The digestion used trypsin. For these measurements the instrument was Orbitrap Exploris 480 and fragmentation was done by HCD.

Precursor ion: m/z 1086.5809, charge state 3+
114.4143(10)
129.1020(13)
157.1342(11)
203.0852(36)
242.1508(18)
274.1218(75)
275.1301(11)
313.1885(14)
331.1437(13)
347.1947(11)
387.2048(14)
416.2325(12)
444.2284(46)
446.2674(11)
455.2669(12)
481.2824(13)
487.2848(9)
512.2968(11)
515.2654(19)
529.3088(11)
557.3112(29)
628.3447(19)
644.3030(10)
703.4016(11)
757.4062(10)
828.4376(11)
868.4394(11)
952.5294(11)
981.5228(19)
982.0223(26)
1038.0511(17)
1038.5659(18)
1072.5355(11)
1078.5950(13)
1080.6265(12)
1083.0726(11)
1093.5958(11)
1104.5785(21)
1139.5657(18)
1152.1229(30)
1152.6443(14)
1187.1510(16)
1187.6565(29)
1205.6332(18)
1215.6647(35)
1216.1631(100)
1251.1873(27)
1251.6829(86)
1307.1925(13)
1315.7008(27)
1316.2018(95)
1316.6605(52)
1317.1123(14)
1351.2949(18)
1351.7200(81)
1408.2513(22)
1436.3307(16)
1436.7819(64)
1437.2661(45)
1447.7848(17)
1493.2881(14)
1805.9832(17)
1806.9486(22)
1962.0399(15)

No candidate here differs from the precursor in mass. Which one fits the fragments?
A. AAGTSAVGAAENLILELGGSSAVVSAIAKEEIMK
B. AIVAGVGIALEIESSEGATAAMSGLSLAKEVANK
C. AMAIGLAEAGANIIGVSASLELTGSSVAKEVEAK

The answer is C. Totals of matched b and y ions: 2 for A, 0 for B and 22 for C.

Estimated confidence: 99%
Ion assignments: 129.1020 [y1-H2O]; 203.0852 [b2]; 242.1508 [int(AIG)]; 274.1218 [b3]; 347.1947 [y3]; 387.2048 [b4]; 416.2325 [a5]; 444.2284 [b5]; 446.2674 [y4]; 557.3112 [b6]; 628.3447 [b7]; 703.4016 [y6]; 757.4062 [b8]; 828.4376 [b9]; 981.5228 [y20 2+]; 982.0223 [y20 2+ iso1]; 1038.0511 [y21 2+]; 1104.5785 [y11]; 1187.1510 [y24 2+]; 1187.6565 [y24 2+ iso1]; 1205.6332 [y12]; 1215.6647 [y25 2+]; 1216.1631 [y25 2+ iso1]; 1251.1873 [y26 2+]; 1307.1925 [y27-NH3 2+]; 1315.7008 [y27 2+]; 1447.7848 [y14]; 1805.9832 [y18]; 1962.0399 [y20]